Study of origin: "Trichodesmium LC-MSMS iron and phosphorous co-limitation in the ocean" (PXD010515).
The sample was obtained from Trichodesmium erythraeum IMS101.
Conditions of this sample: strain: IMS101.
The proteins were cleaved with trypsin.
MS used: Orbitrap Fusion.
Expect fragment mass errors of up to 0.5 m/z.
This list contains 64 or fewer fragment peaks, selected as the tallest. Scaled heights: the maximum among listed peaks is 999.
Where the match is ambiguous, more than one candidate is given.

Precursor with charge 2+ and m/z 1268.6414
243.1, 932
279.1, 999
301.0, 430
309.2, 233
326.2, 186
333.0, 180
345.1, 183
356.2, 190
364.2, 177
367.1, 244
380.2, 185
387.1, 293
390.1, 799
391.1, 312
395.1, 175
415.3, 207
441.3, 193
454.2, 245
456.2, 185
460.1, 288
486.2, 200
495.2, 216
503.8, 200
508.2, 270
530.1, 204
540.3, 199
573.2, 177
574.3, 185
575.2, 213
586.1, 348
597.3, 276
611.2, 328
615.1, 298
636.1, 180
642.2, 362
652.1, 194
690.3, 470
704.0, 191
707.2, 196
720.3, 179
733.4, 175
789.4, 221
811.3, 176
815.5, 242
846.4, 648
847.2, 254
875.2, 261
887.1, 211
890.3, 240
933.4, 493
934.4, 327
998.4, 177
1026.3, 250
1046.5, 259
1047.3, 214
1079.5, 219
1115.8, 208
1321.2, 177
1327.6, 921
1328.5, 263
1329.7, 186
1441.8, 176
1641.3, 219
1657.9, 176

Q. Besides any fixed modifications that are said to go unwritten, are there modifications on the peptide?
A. The answer is no.

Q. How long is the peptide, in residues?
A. It contains 22 residues.

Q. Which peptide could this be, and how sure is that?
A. NQFLETFSELPAIISGFFGQYK - 99%

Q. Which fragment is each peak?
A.
m/z 243.1: b2
m/z 390.1: b3
m/z 486.2: b4-NH3
m/z 495.2: y4
m/z 642.2: y5
m/z 733.4: b6
m/z 789.4: y6
m/z 846.4: y7
m/z 933.4: y8
m/z 934.4: y8 13C
m/z 1046.5: y9
m/z 1047.3: y9 13C
m/z 1079.5: b9-NH3
m/z 1327.6: y12
m/z 1328.5: y12 13C

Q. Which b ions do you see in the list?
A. b2, b3 and b6.